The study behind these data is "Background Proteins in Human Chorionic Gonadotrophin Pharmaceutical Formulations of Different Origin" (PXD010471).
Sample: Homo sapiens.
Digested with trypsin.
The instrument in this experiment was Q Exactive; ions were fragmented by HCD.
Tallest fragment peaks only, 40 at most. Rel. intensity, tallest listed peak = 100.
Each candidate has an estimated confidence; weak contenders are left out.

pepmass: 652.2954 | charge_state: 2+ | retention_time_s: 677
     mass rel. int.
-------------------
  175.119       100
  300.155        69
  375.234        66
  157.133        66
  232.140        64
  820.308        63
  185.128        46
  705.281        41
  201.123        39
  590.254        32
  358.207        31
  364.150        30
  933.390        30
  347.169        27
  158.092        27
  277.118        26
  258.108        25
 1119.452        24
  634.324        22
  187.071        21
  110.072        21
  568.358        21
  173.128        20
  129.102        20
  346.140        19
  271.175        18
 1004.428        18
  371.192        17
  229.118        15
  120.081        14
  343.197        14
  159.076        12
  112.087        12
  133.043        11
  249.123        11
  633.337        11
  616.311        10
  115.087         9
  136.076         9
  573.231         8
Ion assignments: 175.119 (y1), 232.140 (y2), 347.169 (y3), 590.254 (y5), 705.281 (y6), 820.308 (y7), 933.390 (y8), 1004.428 (y9), 1119.452 (y10), 185.128 (b2), 300.155 (b3), 371.192 (b4), 158.092 (y1-NH3), 573.231 (y5-NH3), 157.133 (a2), 343.197 (a4), 159.076 (internal-AD-CO), 187.071 (internal-AD), 201.123 (internal-LD-CO), 229.118 (internal-LD), 258.108 (internal-ADA), 112.087 (immonium R-NH3)
Best candidate: LADALDDQDDGR (99%)
Elemental formula: C51H82N16O24; Error: +5.7 ppm; Bonds covered: 9 of 11; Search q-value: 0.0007; Protein: CD99 antigen-like protein 2 (CD99L2, Q8TCZ2); Order not shown by the fragments: L1-A2, Q8-D9